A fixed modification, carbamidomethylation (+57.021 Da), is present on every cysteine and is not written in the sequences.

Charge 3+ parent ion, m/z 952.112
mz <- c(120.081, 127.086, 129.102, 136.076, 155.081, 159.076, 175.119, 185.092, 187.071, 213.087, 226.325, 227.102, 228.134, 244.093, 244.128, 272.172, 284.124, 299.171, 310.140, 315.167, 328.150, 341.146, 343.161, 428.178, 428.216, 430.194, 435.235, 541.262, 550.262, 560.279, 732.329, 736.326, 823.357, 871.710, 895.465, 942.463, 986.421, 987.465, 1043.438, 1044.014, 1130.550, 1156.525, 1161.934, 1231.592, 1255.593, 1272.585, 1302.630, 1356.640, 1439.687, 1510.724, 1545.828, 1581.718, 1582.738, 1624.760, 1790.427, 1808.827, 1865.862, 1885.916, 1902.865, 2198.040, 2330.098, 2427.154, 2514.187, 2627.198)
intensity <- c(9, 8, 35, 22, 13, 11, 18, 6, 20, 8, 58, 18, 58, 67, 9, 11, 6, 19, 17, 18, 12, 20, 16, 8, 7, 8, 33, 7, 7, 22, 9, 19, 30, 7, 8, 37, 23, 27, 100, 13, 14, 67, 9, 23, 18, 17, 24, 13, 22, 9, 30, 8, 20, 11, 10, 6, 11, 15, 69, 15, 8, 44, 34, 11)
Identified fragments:
175.119 y1 +R
272.172 y2 +P
435.235 y3 +Y
550.262 y4 +D
736.326 y6 +GE
823.357 y7 +S
986.421 y8 +Y
1043.438 y9 +G
1156.525 y10 +I
1255.593 y11 +V
1356.640 y12 +T
1582.738 y14 +PE
1808.827 y16 +PE
1865.862 y17 +G
2198.040 y20 +FGK
2627.198 y24
228.134 b2 +VQ
299.171 b3 +A
428.216 b4 +E
1272.585 b12
1581.718 b15-H2O
127.086 GP-CO internal
155.081 GP internal
159.076 GE-CO internal
187.071 GE internal
227.102 PE internal
244.093 EN internal
284.124 GPE internal
310.140 PET-H2O internal
328.150 PET internal
120.081 immonium F
136.076 immonium Y
Likeliest peptide: VQAENDFGKGPEPETVIGYSGEDYPR [99%]
PTMs: none
Chemical formula: C125H184N32O45
Monoisotopic mass: 2853.3093 Da
Intensity explained: 53%
Bonds covered: 18 of 25
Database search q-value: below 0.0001
Neutral mass: 2853.314 Da
Residues the ladder does not order: V1-Q2, N5-D6, F7-K9, P11-E12, P13-E14, G21-E22

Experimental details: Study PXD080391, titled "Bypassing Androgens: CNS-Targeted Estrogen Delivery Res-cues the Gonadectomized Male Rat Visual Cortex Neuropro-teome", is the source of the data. Source species: Rattus norvegicus. Sample conditions: strain: Brown Norway; material: visual cortex; treatment: orchiectomy. Proteins were digested with trypsin. For these measurements the instrument was Orbitrap Exploris 480.